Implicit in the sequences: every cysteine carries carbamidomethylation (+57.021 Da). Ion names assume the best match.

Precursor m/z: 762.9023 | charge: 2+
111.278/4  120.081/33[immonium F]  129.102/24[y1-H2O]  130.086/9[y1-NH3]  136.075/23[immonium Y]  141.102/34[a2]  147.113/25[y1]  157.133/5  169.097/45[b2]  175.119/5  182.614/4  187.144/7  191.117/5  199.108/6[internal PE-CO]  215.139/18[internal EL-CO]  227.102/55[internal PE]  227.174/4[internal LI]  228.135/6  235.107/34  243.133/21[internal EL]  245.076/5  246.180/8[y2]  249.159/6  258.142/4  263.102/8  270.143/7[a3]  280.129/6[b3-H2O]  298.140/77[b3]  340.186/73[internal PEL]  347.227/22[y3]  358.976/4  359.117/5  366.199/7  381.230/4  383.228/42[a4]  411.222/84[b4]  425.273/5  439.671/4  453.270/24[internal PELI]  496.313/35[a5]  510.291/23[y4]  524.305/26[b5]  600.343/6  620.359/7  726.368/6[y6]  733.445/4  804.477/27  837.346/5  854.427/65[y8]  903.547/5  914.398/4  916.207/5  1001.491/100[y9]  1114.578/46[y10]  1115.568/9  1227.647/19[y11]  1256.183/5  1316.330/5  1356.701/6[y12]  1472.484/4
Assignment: APELIFGATDYTVK
Estimated probability: 99%
Formula: C71H109N15O22
Intensity explained: 82%
Protein: Protein kinase domain-containing protein (TRIADDRAFT_56049, B3RTU3)
Residues: 225-238
Observed mass: 1523.790 Da
Residues whose order the peaks leave open: A1-P2, G7-A8, T9-D10

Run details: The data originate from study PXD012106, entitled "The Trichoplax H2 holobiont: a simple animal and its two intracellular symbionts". The biological source of the sample is Trichoplax sp. H2. Experimental condition: material: whole animals. Enzymatic digestion was performed using trypsin. Fragmentation was carried out by HCD, with Q Exactive as the instrument.